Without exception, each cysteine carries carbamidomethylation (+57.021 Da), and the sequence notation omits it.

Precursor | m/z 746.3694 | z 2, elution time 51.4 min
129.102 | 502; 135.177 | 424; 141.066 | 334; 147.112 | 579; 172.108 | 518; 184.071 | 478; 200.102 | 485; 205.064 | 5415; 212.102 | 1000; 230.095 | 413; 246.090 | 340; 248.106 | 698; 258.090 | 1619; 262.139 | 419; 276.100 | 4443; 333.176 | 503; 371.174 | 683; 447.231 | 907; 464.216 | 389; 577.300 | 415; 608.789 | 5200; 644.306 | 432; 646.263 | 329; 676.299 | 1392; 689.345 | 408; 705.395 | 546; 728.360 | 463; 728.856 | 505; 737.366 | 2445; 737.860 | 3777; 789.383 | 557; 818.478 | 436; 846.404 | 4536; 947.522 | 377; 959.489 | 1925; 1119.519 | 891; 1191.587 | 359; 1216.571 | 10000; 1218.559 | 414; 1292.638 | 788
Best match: QATDEEIKLMADK
Match confidence: 0.99
Modified residues: none; Calculated monoisotopic mass: 1490.7287 Da; Precursor error: -3.0 ppm; Explained intensity: 22%; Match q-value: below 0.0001; Precursor neutral mass: 1490.724 Da; Order not shown by the fragments: Q1-A2, D4-E5
Peak identities: 129.10 = y1-H2O, 147.11 = y1, 172.11 = a2, 200.10 = b2, 262.14 = y2, 333.18 = y3, 464.22 = y4, 577.30 = y5, 705.40 = y6, 737.37 = prec-H2O^2, 737.86 = prec-NH3^2, 818.48 = y7, 947.52 = y8, 1191.59 = y10, 1292.64 = y11
Further peaks fit a co-eluting peptide: M[Oxidation]GAPCIGINDSGGAR (2+), giving 205.06 = b2, 276.10 = b3, 447.23 = y5, 646.26 = b6, 676.30 = y7, 789.38 = y8, 846.40 = y9, 959.49 = y10, 1119.52 = y11, 1216.57 = y12

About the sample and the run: Digestion: trypsin. How were the spectra acquired? On Orbitrap Exploris 480, using HCD.